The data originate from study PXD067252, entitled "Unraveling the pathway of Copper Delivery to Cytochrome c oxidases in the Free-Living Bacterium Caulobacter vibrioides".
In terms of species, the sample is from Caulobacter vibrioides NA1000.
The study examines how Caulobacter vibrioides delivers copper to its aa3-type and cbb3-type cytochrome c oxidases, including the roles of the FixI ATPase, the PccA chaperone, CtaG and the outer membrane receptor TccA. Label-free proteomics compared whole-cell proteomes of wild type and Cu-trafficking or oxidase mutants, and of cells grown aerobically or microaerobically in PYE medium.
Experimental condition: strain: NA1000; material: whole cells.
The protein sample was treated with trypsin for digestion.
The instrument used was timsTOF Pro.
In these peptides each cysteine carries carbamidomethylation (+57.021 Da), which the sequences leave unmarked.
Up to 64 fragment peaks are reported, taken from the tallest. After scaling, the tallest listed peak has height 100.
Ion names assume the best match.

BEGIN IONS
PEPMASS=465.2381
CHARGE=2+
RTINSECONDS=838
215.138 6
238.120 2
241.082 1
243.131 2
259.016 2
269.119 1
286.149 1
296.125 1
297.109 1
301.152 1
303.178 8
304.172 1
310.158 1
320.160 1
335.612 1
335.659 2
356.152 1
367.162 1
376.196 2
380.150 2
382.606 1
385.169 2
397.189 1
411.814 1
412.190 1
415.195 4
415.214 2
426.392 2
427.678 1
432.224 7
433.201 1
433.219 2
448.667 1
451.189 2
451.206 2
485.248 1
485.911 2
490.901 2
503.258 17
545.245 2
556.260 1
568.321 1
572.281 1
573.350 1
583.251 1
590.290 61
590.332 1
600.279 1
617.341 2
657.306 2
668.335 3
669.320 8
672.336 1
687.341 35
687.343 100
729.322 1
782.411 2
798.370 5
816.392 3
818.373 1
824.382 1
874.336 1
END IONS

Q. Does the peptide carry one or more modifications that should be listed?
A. No, none.

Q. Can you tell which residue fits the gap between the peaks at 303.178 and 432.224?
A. The spacing of 129.046 matches glutamate (E), whose residue mass is 129.043.

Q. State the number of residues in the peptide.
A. The peptide has 8 residues.

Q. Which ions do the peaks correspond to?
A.
215.138 → a2
243.131 → b2
286.149 → y2-NH3
303.178 → y2
335.659 → y6-NH3²⁺
415.195 → y3-NH3
432.224 → y3
485.248 → y4-H2O
503.258 → y4
572.281 → y5-H2O
590.290 → y5
687.343 → y6
798.370 → y7-H2O
816.392 → y7

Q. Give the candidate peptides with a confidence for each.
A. LEPSAEQR, probability 99%

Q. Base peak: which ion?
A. The annotation at m/z 687.343 is y6, which stands for the last 6 residues (PSAEQR), charge 1+.

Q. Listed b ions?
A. b2.

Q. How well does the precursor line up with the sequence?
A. The error is +0.3 ppm, given a calculated m/z of 465.2380.